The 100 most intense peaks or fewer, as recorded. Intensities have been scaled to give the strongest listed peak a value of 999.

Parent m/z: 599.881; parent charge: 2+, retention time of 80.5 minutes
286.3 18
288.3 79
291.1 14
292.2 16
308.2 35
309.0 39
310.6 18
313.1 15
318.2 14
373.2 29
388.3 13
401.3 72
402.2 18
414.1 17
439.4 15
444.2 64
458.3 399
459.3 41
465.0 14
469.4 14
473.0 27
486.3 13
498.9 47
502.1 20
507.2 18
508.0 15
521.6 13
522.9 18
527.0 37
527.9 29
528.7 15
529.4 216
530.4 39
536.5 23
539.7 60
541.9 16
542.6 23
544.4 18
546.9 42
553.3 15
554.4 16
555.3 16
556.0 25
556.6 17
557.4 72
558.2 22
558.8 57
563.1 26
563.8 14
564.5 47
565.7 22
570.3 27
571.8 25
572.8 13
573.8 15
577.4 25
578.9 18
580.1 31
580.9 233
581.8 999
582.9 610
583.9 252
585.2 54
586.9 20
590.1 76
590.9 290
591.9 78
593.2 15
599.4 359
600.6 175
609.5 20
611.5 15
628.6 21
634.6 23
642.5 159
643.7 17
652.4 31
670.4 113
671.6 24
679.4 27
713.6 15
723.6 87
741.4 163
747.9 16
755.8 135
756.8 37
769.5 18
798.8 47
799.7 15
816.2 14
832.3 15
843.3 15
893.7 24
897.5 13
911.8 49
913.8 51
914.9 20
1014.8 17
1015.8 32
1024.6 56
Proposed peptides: {"ALTSALLAGLIR": 0.99}
Formula: C54H99N15O15
Share of listed intensity explained: 33%
Bond coverage: 8 of 11
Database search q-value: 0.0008
Stretches of unproven order: A1-S4
What each peak is: 288.3 y2, 373.2 b4, 401.3 y3, 402.2 y3 iso1, 444.2 b5, 458.3 y4, 459.3 y4 iso1, 529.4 y5, 530.4 y5 iso1, 557.4 b6, 590.9 precursor-H2O^2, 642.5 y6, 652.4 b7-H2O, 670.4 b7, 671.6 b7 iso1, 723.6 b8-H2O, 741.4 b8, 755.8 y7, 756.8 y7 iso1, 911.8 b10, 1024.6 b11

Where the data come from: The digesting enzyme was trypsin. These spectra were measured on LTQ Orbitrap Elite. MS2 resolution: low (0.5 m/z tolerance).